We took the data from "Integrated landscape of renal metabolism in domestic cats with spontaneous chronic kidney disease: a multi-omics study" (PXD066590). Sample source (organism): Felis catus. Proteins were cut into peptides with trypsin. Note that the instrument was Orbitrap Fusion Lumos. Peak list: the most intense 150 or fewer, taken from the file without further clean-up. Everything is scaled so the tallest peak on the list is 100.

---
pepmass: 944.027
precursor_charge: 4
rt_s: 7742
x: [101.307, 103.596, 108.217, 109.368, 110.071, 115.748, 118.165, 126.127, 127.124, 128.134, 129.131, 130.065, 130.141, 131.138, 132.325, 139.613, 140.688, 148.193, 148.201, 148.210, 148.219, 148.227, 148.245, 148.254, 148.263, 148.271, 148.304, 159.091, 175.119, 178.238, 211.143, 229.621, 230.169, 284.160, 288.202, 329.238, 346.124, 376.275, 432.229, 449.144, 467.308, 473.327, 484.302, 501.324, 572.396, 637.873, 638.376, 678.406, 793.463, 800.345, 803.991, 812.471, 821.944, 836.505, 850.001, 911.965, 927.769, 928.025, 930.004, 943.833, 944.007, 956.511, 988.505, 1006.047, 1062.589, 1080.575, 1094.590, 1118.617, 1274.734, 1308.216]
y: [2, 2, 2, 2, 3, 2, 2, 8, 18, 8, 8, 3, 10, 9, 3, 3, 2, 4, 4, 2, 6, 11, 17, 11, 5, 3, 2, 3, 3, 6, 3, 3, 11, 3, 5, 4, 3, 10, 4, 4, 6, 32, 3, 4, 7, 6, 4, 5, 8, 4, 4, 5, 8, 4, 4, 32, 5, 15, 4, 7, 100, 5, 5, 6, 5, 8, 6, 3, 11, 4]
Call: [TMT6plex]-VATPVDWK[TMT6plex]DGDSVM[Oxidation]VLPTIPEDEAK[TMT6plex]K[TMT6plex] (0.90)
Elemental formula: C158[13C]16H282N34[15N]4O51S
Intensity explained: 39%
Bond coverage: 11 of 25
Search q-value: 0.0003
Protein match: Peroxiredoxin-6 (PRDX6, A0ABI7WE97)
Taxon: Felis catus
Observed mass: 3772.079 Da
Residues the ladder does not order: A2-T3, P4-D6, W7-K8, D9-D11, S12-M14, P17-I19, P20-D22, E23-K25
Fragment matches: 473.327 (a3+), 127.124 (reporter), 928.025 (precursor-CH4SO++++), 1274.734 (y7+), 230.169 (cleaved tag), 130.141 (reporter), 376.275 (y1+), 131.138 (reporter), 126.127 (reporter), 129.131 (reporter), 128.134 (reporter), 821.944 (b11++), 793.463 (y10++), 467.308 (y4++), 1094.590 (b16++), 637.873 (y7++), 988.505 (b14++), 678.406 (b8++), 812.471 (b6+), 329.238 (b1+), 850.001 (y11++), 501.324 (b3+), 638.376 (y7++ iso1), 159.091 (immonium W)